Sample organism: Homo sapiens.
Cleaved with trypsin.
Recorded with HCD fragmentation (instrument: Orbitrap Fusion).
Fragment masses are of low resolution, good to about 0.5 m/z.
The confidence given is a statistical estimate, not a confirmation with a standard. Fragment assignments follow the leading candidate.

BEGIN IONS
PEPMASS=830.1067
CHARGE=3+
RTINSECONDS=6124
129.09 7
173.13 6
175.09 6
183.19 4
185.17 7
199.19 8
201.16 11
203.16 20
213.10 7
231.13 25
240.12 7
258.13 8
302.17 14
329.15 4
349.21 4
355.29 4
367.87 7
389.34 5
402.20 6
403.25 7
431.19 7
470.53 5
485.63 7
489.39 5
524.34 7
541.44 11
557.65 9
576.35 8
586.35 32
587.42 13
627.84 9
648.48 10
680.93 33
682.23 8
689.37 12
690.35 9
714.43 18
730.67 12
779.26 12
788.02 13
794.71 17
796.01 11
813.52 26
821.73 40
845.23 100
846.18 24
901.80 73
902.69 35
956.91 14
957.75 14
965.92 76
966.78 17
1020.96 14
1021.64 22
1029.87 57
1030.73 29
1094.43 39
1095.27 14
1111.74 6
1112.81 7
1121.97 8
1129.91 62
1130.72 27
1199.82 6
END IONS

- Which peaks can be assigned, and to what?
  b2 at 231.13 | b3 at 302.17 | b5-H2O at 541.44 | y9^2 at 557.65 | y13^2 at 794.71 | y14^2 or b15^2 at 845.23 | y15^2 or b8 at 901.80 | y16-H2O^2 at 956.91 | y16^2 at 965.92 | y17-H2O^2 at 1020.96 | y17^2 at 1029.87 | y18^2 at 1094.43 | b10-H2O at 1111.74 | b10-NH3 at 1112.81 | y19^2 at 1129.91

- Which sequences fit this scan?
  TEAEQQITEVFVLAERIEINR
Reliability: 99%

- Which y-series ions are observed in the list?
  y9, y13, y16, y17, y18 and y19.